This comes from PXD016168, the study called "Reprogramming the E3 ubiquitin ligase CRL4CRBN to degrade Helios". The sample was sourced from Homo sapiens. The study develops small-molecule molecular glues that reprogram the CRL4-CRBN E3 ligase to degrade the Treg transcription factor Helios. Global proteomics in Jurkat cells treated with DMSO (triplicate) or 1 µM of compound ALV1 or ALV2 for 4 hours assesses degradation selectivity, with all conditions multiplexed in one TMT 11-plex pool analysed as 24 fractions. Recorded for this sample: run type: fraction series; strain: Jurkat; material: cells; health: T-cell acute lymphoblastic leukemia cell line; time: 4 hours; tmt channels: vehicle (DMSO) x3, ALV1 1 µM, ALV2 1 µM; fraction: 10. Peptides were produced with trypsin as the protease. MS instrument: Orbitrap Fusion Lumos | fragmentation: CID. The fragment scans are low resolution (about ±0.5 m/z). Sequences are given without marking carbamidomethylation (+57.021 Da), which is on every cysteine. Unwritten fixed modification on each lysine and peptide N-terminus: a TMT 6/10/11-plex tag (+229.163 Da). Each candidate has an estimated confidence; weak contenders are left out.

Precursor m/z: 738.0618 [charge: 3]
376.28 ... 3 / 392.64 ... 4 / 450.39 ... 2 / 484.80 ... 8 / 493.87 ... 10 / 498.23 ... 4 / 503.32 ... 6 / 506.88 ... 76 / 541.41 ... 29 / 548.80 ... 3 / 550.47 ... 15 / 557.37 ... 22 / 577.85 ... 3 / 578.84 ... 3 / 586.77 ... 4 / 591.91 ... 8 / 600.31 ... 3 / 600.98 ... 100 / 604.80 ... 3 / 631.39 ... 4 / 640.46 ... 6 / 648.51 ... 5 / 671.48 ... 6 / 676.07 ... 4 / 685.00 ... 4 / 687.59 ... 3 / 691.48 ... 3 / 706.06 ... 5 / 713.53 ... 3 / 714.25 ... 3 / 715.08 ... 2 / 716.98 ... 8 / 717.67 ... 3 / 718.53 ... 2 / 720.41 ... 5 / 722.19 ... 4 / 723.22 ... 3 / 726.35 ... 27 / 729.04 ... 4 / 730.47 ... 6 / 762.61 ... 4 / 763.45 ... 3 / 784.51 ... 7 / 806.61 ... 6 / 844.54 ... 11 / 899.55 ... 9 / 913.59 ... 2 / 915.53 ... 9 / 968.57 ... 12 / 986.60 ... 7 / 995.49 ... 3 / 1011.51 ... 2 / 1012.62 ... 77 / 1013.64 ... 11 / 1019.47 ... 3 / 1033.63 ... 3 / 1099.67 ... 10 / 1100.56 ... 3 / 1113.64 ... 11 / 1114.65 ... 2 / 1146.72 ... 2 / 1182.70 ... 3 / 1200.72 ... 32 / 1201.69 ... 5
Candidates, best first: {"CIPALDSLTPANE[-18.0106]DQK": "45%", "CIPALDSLTPANED[-18.0106]QK": "40%"}
Source protein: 60 kDa heat shock protein, mitochondrial (HSPD1, P10809) | Location: 447-462 | Observed mass: 2211.164 Da
Fragment annotation (top candidate):
  376.28 y1
  493.87 b7^2
  503.32 b2
  506.88 y7^2
  541.41 b8-H2O^2
  550.47 b8^2
  557.37 y8^2
  591.91 b9-H2O^2
  600.31 b3
  600.98 b9^2
  671.48 b4
  685.00 b11^2
  730.47 y4
  784.51 b5
  844.54 y5
  899.55 b6
  915.53 y6
  968.57 b7-H2O
  986.60 b7
  1012.62 y7
  1013.64 y7 M+1
  1099.67 b8
  1100.56 b8 M+1
  1113.64 y8
  1114.65 y8 M+1
  1182.70 b9-H2O
  1200.72 b9
  1201.69 b9 M+1